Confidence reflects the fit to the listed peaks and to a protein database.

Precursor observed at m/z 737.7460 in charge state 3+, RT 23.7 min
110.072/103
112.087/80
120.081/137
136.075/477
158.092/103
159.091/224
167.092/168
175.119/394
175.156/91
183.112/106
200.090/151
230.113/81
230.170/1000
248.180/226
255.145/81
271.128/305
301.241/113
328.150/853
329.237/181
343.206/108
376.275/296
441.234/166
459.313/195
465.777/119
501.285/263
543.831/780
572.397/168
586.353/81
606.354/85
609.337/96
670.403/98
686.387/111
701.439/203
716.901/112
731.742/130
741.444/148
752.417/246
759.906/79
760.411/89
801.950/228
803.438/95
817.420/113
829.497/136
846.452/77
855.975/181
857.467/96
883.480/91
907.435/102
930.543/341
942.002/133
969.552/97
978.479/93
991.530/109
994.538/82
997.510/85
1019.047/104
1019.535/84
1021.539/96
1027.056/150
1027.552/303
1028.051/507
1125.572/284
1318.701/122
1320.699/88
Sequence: (tmt)-VGDK(tmt)LDMGGTAVYLASR [very strong, 99%]
Modifications: a TMT 6/10/11-plex tag on the N-terminus and a TMT 6/10/11-plex tag on K4; Calculated mass: 2210.2135 Da; Bond coverage: 9 of 16; Protein's organism: Qipengyuania flava; Measured neutral mass: 2210.216 Da; Order not shown by the fragments: G2-D3, K4-D6, G8-T10, L14-S16
Fragment ions:
mz,ion
175.12,y1
609.34,y5
994.54,y10
1125.57,y11
855.98,y14++
942.00,y16++
329.24,b1
501.29,b3
543.83,b6++
716.90,b10++
752.42,b11++
801.95,b12++
883.48,b13++
1019.05,b16++
158.09,y1-NH3
301.24,a1
731.74,precursor-H2O+++
230.11,internal-GTA
112.09,immonium R-NH3
136.08,immonium Y
230.17,intact tag

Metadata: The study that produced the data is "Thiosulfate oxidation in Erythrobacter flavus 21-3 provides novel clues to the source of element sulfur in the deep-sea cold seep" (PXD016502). The sample was prepared from Qipengyuania flava. The study asks how the cold-seep bacterium Erythrobacter flavus 21-3, which lacks the Sox complex, oxidises thiosulfate and makes zero-valent sulfur. TMT proteomics compared cells grown in 2216E medium with or without 40 mM thiosulfate, harvested at 18 h and 36 h, in three biological replicates. Candidate genes were then tested with knockout mutants. Experimental condition: strain: 21-3; genome: CP032228; material: cells; genotype: wild type; medium: 2216E marine broth in artificial seawater. The protein sample was treated with trypsin for digestion. Acquired on Q Exactive Plus with HCD.